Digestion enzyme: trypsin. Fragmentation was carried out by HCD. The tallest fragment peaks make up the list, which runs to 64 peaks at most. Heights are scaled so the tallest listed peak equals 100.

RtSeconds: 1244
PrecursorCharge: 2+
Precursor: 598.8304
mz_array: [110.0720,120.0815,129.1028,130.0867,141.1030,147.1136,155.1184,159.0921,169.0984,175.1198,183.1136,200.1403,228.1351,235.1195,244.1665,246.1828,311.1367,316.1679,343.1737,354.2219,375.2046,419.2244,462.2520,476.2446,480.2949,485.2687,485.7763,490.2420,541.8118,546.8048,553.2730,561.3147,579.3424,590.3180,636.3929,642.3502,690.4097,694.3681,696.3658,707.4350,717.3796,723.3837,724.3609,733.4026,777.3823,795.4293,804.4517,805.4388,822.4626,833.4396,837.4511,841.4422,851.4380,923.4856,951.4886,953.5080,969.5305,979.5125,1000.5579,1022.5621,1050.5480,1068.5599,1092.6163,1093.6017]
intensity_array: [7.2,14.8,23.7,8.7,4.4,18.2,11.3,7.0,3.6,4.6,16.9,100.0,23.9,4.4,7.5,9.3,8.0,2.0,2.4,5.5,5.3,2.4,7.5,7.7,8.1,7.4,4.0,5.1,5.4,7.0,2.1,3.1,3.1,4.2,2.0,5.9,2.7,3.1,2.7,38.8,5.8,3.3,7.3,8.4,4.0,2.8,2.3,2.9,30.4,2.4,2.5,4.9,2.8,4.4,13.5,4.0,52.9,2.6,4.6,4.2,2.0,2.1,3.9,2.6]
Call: NLFDARPHVK (prob. 99%)
Modified residues: none
Chemical formula: C54H85N17O14
Mass error: +0.0 ppm
Backbone bonds with an ion: 8 of 9
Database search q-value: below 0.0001
Measured neutral mass: 1195.646 Da
Residues the ladder does not order: P7-H8
Marked peaks: y(1) at 147.1136 | y(2) at 246.1828 | y(4) at 480.2949 | y(5) at 636.3929 | y(6) at 707.4350 | y(6)²⁺ at 354.2219 | y(7) at 822.4626 | y(8) at 969.5305 | y(8)²⁺ at 485.2687 | y(9)²⁺ at 541.8118 | b(2) at 228.1351 | b(3) at 375.2046 | b(8) at 951.4886 | b(8)²⁺ at 476.2446 | b(9) at 1050.5480 | y(1)-H2O at 129.1028 | y(1)-NH3 at 130.0867 | y(6)-NH3 at 690.4097 | y(7)-H2O at 804.4517 | y(7)-NH3 at 805.4388 | a(2) at 200.1403 | a(8) at 923.4856 | a(9) at 1022.5621 | prec-NH3²⁺ at 590.3180 | internal PH at 235.1195 | internal DAR at 343.1737 | internal FDAR at 490.2420 | imm H at 110.0720 | imm F at 120.0815